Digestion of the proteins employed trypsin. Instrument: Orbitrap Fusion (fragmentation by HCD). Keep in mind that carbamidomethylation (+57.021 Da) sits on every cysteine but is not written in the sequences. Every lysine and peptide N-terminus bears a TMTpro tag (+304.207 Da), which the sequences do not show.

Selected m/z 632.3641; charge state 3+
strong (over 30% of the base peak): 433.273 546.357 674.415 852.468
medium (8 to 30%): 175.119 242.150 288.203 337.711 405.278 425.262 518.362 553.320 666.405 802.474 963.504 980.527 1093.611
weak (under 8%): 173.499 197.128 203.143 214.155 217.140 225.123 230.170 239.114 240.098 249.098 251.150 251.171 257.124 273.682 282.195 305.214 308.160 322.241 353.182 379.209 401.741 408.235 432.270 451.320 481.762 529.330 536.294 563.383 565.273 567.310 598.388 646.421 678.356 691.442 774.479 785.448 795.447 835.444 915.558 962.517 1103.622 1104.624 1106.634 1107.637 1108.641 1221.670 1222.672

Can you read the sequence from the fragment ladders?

The neutral mass of the precursor (m/z 632.3641, 3+) is 1894.070 Da.

Series: y; read from: C-terminus; start: water plus a proton (19.018):
y1 175.119: +156.101 = R
y2 288.203: +113.084 = L/I
y3 425.262: +137.059 = H
y4 553.320: +128.058 = Q
y5 666.405: +113.085 = L/I
y6 795.447: +129.042 = E
y7 852.468: +57.021 = G
y8 980.527: +128.059 = Q
y9 1093.611: +113.084 = L/I
y10 1221.670: +128.059 = Q
From: last y ion; to: whole peptide (MH+); difference: 673.41 = residues not identified by this step

b series, N-terminal end first, starting from the mass of a proton (1.007):
b1 433.273: +432.266 = Q with the terminal +304.21
b2 546.357: +113.084 = L/I
b3 674.415: +128.058 = Q
b4 802.474: +128.059 = Q
b5 915.558: +113.084 = L/I

Peptide matched to the spectrum: QIQQLQGELQHLR, computed mass 1894.071 Da. Caveat: nothing in these steps tells L from I.

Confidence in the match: 0.99
Ions assigned:
b1 433.273
b2 546.357
y7 852.468
b3 674.415
y8 980.527
b4 802.474
y1 175.119
y5 666.405
y3 425.262
int IQ 242.150
y8-NH3 963.504
y9 1093.611
a1 405.278
a2 518.362
y2 288.203
y4 553.320
tag ion 305.214
y3-NH3 408.235
y6 795.447
y8-H2O 962.517
int HL 251.150
b2-NH3 529.330
a4 774.479
a3 646.421
b5 915.558
int QQ 257.124
b4-NH3 785.448
int IQ-CO 214.155
y8-H2O(2+) 481.762
int LQH 379.209
y10 1221.670
y4-NH3 536.294
y7-NH3 835.444